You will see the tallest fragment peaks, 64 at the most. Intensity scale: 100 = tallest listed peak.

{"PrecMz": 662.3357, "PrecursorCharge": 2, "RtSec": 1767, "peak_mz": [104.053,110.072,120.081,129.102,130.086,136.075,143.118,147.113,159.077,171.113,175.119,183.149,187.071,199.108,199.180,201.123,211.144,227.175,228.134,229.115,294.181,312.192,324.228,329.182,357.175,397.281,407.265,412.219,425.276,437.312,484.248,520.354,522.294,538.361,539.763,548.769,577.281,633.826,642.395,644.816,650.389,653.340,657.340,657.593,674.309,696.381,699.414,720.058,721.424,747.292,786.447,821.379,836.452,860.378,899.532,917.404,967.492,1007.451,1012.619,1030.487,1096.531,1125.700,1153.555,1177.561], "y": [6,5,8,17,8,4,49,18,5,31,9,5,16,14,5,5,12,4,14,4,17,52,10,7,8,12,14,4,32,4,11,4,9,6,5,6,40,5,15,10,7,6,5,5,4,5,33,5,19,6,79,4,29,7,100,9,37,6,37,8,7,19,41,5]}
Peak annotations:
104.053  immonium M
120.081  immonium F
129.102  y1-H2O
130.086  y1-NH3
143.118  a2
147.113  y1
159.077  int. GE-CO
171.113  b2
187.071  int. GE
228.134  b3
294.181  y2
329.182  a4
357.175  b4
407.265  y3
484.248  y8^2
522.294  y4
539.763  y9-H2O^2
548.769  y9^2
577.281  y10^2
633.826  y11^2
650.389  y5
721.424  y6
836.452  y7
917.404  b9
967.492  y8
1030.487  b10
1096.531  y9
1153.555  y10
1177.561  b11
Peptide matches:
* GLGEMDAKDLFK | 99%
Chemical formula: C58H94N14O19S | Bonds covered: 11 of 11 | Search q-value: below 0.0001 | Protein: DNA gyrase subunit B (gyrB, B2URM5) | Position in protein: 787-798 | Species: Akkermansia muciniphila | Precursor neutral mass: 1322.657 Da | Residues the ladder does not order: none
Likely also present: TPLIISGPAVVTR (2+), giving y1 175.119, b2 199.108, b3 312.192, b4 425.276, b5 538.361, y6 642.395, y7 699.414, y8 786.447, y9 899.532, y10 1012.619, y11 1125.700

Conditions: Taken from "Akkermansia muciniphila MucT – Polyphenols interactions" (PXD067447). The origin of the sample is Akkermansia muciniphila ATCC BAA-835. Conditions of this sample: strain: MucT (ATCC BAA-835); material: cells; medium: basal medium; treatment: vehicle control; time: 21 h. The digestion used trypsin. Peptides were fragmented with HCD and the spectra were recorded on Orbitrap Exploris 480.